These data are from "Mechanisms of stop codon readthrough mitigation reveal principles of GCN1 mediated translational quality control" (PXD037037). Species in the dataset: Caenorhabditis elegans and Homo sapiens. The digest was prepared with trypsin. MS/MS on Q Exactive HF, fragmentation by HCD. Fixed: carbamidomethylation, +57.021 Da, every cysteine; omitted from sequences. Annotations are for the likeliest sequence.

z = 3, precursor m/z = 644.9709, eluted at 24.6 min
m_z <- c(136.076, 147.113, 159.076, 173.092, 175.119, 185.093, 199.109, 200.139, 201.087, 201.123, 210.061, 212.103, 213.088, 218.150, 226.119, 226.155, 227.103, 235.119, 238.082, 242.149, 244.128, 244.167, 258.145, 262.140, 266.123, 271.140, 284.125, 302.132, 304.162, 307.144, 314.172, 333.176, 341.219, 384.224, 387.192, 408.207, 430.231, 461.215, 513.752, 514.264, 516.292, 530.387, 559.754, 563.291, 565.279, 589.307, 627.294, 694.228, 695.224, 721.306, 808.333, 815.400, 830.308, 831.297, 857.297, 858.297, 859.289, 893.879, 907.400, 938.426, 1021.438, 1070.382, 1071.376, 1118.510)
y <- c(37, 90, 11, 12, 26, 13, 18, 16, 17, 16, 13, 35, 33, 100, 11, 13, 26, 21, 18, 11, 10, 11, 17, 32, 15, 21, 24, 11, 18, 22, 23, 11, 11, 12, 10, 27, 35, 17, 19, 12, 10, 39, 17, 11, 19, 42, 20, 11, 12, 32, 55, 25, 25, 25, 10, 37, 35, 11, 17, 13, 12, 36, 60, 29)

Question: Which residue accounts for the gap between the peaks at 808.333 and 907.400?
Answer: The step is 99.067; valine (V) has residue mass 99.068 and matches it.

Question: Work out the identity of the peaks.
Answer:
* 147.113 = y1
* 808.333 = y8
* 589.307 = b5
* 262.140 = y2
* 721.306 = y7
* 1118.510 = y11
* 408.207 = b7^2
* 815.400 = b7
* 513.752 = b9^2
* 907.400 = y9
* 559.754 = y11^2
* 461.215 = internal-PEPH
* 226.155 = b2
* 1021.438 = y10
* 563.291 = b10^2
* 244.128 = y2-H2O

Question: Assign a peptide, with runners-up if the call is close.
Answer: KPEPHPEPNVSGGSEEDK (99%)

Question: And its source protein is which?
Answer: Microtubule-associated protein homolog maph-1.1 (maph-1.1, P91859, Caenorhabditis elegans), residues 466 to 483.